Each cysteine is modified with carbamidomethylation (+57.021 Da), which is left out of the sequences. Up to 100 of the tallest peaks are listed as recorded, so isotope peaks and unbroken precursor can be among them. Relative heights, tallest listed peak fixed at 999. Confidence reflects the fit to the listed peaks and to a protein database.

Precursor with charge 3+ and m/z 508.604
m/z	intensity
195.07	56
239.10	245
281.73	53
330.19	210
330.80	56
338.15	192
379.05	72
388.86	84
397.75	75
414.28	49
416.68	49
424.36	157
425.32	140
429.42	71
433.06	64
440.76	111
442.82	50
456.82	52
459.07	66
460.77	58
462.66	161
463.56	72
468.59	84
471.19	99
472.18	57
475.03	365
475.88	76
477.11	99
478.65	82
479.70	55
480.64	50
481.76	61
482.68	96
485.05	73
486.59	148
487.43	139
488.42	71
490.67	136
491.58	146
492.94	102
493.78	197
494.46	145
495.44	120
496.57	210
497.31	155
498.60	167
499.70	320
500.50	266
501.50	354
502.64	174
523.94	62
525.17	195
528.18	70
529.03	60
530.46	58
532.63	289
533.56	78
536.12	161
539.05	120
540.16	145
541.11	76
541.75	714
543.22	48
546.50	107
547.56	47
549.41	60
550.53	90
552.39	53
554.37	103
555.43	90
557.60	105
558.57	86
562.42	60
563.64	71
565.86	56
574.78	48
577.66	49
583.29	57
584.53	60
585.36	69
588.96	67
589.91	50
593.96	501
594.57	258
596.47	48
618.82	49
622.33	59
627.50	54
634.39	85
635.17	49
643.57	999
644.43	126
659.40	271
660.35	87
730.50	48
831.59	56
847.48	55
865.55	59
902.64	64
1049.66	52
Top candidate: THVHFATAPHHLR (90%)
Mods: none; Theoretical neutral mass: 1522.7906 Da; Matched intensity: 37%; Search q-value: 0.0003; Taxon: Chlamydomonas reinhardtii; Measured neutral mass: 1522.790 Da
Ion assignments: 239.10 b2, 330.19 y5^2, 338.15 b3, 388.86 b7-H2O^2, 397.75 b7^2, 424.36 b8-H2O^2, 475.03 y12^3 or b4, 481.76 b9^2, 525.17 y9^2, 541.75 b10-H2O^2 or b10-NH3^2, 550.53 b10^2, 562.42 y4, 593.96 y10^2, 618.82 b11^2, 622.33 b5, 643.57 y11^2, 659.40 y5, 660.35 y5 13C, 730.50 y6, 831.59 y7, 865.55 b8, 1049.66 y9

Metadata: Biological source: Chlamydomonas reinhardtii. The sample: run type: fraction series; strain: UTEX 2337 (cell wall-less); material: whole cells; extract: nuclear extract (CelLytic PN kit); method: size exclusion fractionation (BioSep-SEC-s4000), Orbitrap Fusion; fraction: 34. Digest: trypsin. Low-resolution MS/MS; allow 0.5 m/z on fragment masses.